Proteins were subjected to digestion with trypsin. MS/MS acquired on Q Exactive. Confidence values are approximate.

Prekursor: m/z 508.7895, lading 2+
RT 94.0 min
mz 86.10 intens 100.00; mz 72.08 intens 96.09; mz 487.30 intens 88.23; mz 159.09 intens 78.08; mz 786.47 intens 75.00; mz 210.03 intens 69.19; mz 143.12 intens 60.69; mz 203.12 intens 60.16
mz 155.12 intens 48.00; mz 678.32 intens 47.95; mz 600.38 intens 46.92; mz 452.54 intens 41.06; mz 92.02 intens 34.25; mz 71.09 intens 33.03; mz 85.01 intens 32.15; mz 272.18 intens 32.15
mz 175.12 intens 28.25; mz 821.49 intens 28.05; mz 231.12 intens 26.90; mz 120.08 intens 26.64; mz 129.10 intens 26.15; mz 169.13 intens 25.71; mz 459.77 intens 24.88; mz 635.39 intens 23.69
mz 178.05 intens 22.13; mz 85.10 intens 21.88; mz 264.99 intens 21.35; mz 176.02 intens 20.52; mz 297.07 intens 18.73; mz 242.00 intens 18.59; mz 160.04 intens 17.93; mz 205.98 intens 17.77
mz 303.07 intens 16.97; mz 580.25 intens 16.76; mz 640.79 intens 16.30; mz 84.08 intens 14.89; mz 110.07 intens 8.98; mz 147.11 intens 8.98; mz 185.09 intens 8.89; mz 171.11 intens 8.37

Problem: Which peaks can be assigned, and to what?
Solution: imm. V 72.08 | imm. L/I 86.10 | int. IG-CO 143.12 | imm. W 159.09 | int. IG 171.11 | y1 175.12 | a2 203.12 | b2 231.12 | y5 487.30 | y6 600.38 | y7 786.47

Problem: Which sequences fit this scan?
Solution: VMWIGLAAR
Confidence in the match: high

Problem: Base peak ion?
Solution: The ion imm. L/I gives the peak at m/z 86.10; it corresponds to the immonium ion of leucine or isoleucine.

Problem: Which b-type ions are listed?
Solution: b2.